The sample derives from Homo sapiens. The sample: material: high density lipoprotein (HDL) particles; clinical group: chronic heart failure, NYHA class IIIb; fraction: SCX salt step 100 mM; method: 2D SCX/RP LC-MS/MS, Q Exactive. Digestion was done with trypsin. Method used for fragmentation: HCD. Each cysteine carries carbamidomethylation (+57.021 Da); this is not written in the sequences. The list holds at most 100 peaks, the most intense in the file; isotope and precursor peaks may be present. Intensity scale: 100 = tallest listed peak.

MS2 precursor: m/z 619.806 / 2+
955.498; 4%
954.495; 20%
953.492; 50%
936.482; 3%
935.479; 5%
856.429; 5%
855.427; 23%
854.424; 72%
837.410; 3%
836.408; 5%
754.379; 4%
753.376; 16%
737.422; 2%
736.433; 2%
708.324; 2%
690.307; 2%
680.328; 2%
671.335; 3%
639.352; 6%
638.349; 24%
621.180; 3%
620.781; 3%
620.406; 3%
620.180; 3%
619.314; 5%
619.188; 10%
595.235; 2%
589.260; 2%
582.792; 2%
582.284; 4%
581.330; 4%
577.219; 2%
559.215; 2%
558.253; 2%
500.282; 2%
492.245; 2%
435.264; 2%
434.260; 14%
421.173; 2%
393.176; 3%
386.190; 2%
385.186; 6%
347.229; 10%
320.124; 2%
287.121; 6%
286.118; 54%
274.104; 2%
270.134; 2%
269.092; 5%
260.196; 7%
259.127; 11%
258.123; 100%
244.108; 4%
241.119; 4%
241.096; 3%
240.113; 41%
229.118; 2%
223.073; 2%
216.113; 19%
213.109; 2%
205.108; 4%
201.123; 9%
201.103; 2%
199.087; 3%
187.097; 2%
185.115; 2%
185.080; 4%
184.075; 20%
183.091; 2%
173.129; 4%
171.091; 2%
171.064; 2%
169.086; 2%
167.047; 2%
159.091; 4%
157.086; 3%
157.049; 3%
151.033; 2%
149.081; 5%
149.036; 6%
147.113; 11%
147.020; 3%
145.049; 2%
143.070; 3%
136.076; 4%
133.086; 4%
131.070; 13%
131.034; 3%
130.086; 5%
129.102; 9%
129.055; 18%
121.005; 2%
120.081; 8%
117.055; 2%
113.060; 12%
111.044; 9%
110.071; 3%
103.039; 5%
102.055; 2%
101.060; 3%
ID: (ac)-GWVTDGFSSLK
Confidence in the match: 0.99
Not ruled out: none close
Modified residues: acetylation on the N-terminus
Elemental formula: C57H83N13O18
Intensity explained: 63%
Organism: Homo sapiens
Measured neutral mass: 1237.597 Da
Order not shown by the fragments: G1-W2
Marked peaks:
F immonium: 120.081
y1-H2O: 129.102
y1-NH3: 130.086
y1: 147.113
W immonium: 159.091
int. VT-CO: 173.129
int. VT: 201.123
a2: 258.123
a2 13C: 259.127
y2: 260.196
int. TDG: 274.104
b2: 286.118
b2 13C: 287.121
int. DGF: 320.124
y3: 347.229
b3: 385.186
b3 13C: 386.190
int. TDGF: 421.173
y4: 434.260
y4 13C: 435.264
y5: 581.330
y6: 638.349
y6 13C: 639.352
y7: 753.376
y7 13C: 754.379
y8-H2O: 836.408
y8-H2O 13C: 837.410
y8: 854.424
y8 13C: 855.427
y8 13C2: 856.429
y9-H2O: 935.479
y9-H2O 13C: 936.482
y9: 953.492
y9 13C: 954.495
y9 13C2: 955.498